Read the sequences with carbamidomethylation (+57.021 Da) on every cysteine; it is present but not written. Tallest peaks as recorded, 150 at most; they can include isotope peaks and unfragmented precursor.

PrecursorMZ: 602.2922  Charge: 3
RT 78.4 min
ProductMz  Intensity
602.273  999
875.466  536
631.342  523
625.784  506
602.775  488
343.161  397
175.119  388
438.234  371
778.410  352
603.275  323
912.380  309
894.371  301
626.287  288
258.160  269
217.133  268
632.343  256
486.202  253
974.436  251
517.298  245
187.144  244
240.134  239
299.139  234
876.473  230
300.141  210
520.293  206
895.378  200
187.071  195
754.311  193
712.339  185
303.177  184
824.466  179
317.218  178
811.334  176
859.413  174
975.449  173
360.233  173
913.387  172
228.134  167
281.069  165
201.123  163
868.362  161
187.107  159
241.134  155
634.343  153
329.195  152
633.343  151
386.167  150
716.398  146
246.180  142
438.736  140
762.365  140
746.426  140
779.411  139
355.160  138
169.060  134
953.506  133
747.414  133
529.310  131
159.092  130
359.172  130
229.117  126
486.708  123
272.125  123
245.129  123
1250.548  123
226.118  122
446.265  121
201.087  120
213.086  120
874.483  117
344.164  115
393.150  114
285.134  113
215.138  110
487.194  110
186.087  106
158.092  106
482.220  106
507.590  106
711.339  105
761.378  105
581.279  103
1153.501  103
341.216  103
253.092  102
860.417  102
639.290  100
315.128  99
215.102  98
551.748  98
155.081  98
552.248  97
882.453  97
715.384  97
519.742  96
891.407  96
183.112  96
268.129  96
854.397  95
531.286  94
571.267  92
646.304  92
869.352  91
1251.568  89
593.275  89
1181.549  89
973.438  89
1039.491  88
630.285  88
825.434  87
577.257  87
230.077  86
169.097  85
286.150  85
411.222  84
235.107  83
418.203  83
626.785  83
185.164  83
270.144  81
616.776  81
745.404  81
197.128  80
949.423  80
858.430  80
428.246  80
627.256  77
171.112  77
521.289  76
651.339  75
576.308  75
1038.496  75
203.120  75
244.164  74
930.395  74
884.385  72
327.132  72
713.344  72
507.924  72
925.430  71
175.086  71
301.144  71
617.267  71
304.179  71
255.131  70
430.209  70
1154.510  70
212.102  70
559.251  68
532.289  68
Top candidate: EGVSFHDGTPFNAEAVK
Posterior probability: 90%
Molecular formula: C80H117N21O27 | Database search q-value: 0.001 | Protein: Peptide/opine/nickel uptake family ABC transporter, periplasmic substrate-binding protein (SPO2554, Q5LQD6) | Location: 120-136 | Taxon: Ruegeria pomeroyi | Observed mass: 1803.855 Da | Order taken from the database: E1-G2, V3-T9, V16-K17
Ion assignments: 246.180 y2 | 317.218 y3 | 446.265 y4 | 517.298 y5 | 631.342 y6 | 778.410 y7 | 875.466 y8 | 438.234 y8(2+) | 187.071 b2 | 930.395 b9 | 428.246 y4-H2O | 761.378 y7-NH3 | 858.430 y8-NH3 | 169.060 b2-H2O | 268.129 b3-H2O | 355.160 b4-H2O | 639.290 b6-H2O | 754.311 b7-H2O | 811.334 b8-H2O | 912.380 b9-H2O | 272.125 int. AEA | 315.128 int. NAE | 359.172 int. PFN | 386.167 int. NAEA | 430.209 int. PFNA | 487.194 int. SFHD | 559.251 int. PFNAE | 630.285 int. PFNAEA | 438.736 y8(2+)+i | 632.343 y6+i | 633.343 y6+2i | 779.411 y7+i | 876.473 y8+i | 913.387 b9-H2O+i

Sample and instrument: Species listed for the study: Alteromonas macleodii and Ruegeria pomeroyi DSS-3. The protein sample was treated with trypsin for digestion. The instrument in this experiment was Orbitrap Fusion.